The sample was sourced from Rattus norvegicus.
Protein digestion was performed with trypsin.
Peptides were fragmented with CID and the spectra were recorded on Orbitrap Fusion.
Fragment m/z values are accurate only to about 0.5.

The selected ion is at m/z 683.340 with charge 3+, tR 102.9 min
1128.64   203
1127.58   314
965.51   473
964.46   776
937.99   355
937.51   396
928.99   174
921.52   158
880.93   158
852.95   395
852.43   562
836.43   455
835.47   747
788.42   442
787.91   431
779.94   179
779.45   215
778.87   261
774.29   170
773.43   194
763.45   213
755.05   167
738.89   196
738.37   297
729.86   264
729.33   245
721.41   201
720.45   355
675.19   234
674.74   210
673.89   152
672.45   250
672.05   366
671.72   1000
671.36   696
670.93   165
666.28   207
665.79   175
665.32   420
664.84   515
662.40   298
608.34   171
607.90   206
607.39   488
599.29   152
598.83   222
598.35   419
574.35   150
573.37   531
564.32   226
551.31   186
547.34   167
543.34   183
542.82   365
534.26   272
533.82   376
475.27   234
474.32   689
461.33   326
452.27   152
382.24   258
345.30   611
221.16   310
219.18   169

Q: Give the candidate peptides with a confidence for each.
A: NK(+304.21)DTGTYEDFVEGLR (confidence 98%)

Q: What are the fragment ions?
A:
- 345.30: y3
- 382.24: b4++
- 461.33: b6++
- 474.32: y4
- 475.27: y4 isotope
- 542.82: b7++
- 547.34: b2
- 564.32: y9++
- 573.37: y5
- 574.35: y5 isotope
- 607.39: b8++
- 662.40: b3
- 664.84: b9++
- 720.45: y6
- 721.41: y6 isotope
- 729.33: b10-H2O++
- 738.37: b10++
- 763.45: b4
- 778.87: b11-H2O++
- 787.91: b11++
- 835.47: y7
- 836.43: y7 isotope
- 852.43: b12++
- 880.93: b13++
- 921.52: b6
- 937.51: b14++
- 964.46: y8
- 965.51: y8 isotope
- 1127.58: y9
- 1128.64: y9 isotope

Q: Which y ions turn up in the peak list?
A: y3, y4, y5, y6, y7, y8 and y9.

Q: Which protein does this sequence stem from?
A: Myosin light chain 3 (Myl3, P16409), residues 129 to 143.